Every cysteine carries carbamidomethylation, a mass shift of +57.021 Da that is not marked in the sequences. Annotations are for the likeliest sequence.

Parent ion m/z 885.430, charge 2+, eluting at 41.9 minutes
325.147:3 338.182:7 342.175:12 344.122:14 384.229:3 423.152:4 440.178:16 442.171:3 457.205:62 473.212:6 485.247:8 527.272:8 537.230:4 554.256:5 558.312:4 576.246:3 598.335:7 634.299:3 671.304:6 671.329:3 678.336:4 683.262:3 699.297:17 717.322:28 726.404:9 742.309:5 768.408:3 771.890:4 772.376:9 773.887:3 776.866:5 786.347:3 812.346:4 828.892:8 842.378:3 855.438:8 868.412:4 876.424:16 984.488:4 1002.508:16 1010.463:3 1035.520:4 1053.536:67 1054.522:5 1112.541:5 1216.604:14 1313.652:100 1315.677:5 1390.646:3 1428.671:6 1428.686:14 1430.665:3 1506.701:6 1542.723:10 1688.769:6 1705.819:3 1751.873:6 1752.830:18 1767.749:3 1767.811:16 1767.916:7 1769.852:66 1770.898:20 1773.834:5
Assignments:
y10: 1313.652
y8: 1053.536
precursor: 1769.852
b4: 457.205
b6: 717.322
precursor-H2O²⁺: 876.424
b4-NH3: 440.178
y11: 1428.686
y9: 1216.604
int NND: 344.122
b3: 342.175
y12: 1542.723
y3: 485.247
y13²⁺: 828.892
y8²⁺: 527.272
y6: 855.438
y2: 338.182
y4: 598.335
b5: 554.256
y8-H2O: 1035.520
b5-NH3: 537.230
b3-NH3: 325.147
Proposed sequence: INNDPYPTEQLFYR [0.99]
Mods: none
Formula: C81H116N20O25
Monoisotopic mass: 1768.8420 Da
Share of listed intensity explained: 66%
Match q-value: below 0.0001
Precursor neutral mass: 1768.845 Da
Order taken from the database: P7-T8, E9-Q10, Y13-R14

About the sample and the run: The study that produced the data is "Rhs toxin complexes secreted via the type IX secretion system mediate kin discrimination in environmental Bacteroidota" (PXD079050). Sample species: Chryseobacterium nematophagum. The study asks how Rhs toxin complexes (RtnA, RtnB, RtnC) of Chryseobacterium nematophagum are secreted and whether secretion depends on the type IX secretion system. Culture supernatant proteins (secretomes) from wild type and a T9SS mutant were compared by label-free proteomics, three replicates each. Experimental condition: material: culture supernatant (secreted proteins); time: overnight culture; extract: TCA precipitation. Proteins were proteolysed with trypsin. For these measurements the instrument was timsTOF HT.